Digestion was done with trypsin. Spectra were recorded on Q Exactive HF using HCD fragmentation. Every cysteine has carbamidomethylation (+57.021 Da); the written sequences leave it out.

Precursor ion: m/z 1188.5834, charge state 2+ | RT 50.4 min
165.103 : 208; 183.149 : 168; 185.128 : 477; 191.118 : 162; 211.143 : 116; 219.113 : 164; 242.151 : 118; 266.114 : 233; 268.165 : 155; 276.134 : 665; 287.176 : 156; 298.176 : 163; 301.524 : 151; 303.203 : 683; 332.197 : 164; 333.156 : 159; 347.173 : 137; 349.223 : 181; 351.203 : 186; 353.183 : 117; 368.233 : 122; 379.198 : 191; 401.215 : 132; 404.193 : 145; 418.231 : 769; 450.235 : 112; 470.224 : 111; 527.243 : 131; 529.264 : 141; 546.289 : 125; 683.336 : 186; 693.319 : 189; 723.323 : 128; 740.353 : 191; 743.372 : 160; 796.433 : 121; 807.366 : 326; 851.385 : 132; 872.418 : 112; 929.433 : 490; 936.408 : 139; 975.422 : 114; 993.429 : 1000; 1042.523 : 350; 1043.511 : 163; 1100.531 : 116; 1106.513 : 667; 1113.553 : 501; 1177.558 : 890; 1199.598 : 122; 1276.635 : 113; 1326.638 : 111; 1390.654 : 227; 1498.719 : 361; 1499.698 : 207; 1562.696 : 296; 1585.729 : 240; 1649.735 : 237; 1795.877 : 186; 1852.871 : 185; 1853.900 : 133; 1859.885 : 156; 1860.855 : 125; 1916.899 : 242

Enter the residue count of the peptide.
The peptide has 23 residues.

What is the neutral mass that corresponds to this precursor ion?
That works out to 2375.152 Da: (m/z − 1.00728) × 2.

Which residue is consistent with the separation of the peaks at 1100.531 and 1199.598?
A gap of 99.067 fits valine (V), residue mass 99.068.

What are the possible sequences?
IAFQGPLSGDNVALGENM[Oxidation]QN[Deamidated]GVK
Conf.: 99%

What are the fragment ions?
183.149 (PL-CO internal), 185.128 (b2), 191.118 (AF-CO internal), 211.143 (PL internal), 219.113 (AF internal), 242.151 (ALG internal), 268.165 (GPL internal), 276.134 (FQ internal), 298.176 (PLS internal), 303.203 (y3), 332.197 (b3), 333.156 (FQG internal), 347.173 (AFQ internal), 404.193 (AFQG internal), 418.231 (y4), 470.224 (PLSGD internal), 529.264 (y5-NH3), 546.289 (y5), 693.319 (y6), 743.372 (y7-CH4SO), 796.433 (b8-H2O), 807.366 (y7), 929.433 (y9-CH4SO), 936.408 (y8), 975.422 (y9-H2O), 993.429 (y9), 1100.531 (b11), 1106.513 (y10), 1113.553 (y11-CH4SO), 1177.558 (y11), 1199.598 (b12), 1276.635 (y12), 1390.654 (y13), 1498.719 (y15-CH4SO), 1562.696 (y15), 1649.735 (y16), 1795.877 (y18-CH4SO), 1859.885 (y18), 1916.899 (y19)

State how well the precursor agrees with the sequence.
From the calculated m/z, 1188.5786, an error of +4.0 ppm follows.